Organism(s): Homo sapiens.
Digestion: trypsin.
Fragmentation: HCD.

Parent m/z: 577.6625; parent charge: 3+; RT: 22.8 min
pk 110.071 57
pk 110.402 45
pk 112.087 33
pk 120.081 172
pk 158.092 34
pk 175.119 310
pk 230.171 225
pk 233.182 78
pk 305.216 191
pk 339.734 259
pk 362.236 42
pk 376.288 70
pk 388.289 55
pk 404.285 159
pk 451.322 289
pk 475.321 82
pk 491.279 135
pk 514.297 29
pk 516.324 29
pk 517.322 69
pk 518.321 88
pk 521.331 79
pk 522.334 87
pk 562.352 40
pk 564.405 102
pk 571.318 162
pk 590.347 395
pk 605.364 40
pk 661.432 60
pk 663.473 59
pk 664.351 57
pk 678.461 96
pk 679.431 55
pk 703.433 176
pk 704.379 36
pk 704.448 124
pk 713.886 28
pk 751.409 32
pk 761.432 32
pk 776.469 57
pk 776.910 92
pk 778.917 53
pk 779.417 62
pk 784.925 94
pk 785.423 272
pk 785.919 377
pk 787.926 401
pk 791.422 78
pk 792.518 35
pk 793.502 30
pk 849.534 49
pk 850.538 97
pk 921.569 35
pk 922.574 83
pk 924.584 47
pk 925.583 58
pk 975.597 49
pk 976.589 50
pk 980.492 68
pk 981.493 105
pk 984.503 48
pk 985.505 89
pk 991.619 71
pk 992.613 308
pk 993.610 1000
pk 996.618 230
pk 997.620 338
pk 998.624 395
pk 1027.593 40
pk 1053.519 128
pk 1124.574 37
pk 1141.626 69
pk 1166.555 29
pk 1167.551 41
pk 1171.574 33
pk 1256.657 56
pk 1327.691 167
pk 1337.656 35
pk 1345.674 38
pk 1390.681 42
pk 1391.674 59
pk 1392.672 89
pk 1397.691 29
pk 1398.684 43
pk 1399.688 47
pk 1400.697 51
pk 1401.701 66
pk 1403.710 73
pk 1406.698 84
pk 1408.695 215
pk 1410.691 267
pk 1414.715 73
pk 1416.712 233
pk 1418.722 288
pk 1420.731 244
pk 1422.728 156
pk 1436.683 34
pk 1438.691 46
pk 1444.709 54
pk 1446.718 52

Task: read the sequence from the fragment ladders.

Precursor at m/z 577.6625 and 3+, hence neutral mass 1729.966 Da.

y series, C-terminal end first, starting from the mass of water plus a proton (19.018):
y1 175.119: +156.101 = R
y3 678.461: +503.342 = perhaps A + K(+304.21) (order unknown)
y ion 1027.593: +349.132 = perhaps W + Y (order unknown)
y ion 1141.626: +114.033 = N
y ion 1256.657: +115.031 = D
y ion 1327.691: +71.034 = A
Delta mass, final y ion to intact peptide (MH+): 403.28 = V with the terminal +304.21

Take a proton (1.007) as the start and read the b series from the N-terminus:
b1 404.285: +403.278 = V with the terminal +304.21
b2 475.321: +71.036 = A
b3 590.347: +115.026 = D
b5 791.422: +201.075 = perhaps N + S (order unknown)
b7 1053.519: +262.097 = perhaps D + F, or M + M (order unknown)
How far from the last b ion to MH+ minus water? 659.44 = an unresolved gap

b 791.422 plus y 1027.593 differs from the neutral mass plus two protons by 87.03 = S

Putting the steps together: [TMTpro]-VADNS<262.097><503.342>R. This is not a full sequence.

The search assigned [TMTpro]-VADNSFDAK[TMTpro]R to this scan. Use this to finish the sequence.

FD accounts for the 262.097 gap (calc. 262.095).
AK[TMTpro] accounts for the 503.342 gap (calc. 503.339).
The whole peptide comes to 1729.961 Da, against 1729.966 measured.

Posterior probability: 0.99
Peak assignments: 112.09 imm(R-NH3), 120.08 imm(F), 158.09 y1-NH3, 175.12 y1, 305.22 tag ion, 339.73 y3^2, 376.29 a1, 404.29 b1, 475.32 b2, 514.30 y6^2, 562.35 a3, 571.32 y7^2, 590.35 b3, 661.43 y3-NH3, 664.35 y9^2, 678.46 y3, 776.47 y4-NH3, 791.42 b5, 1027.59 y6, 1053.52 b7, 1141.63 y7, 1256.66 y8, 1327.69 y9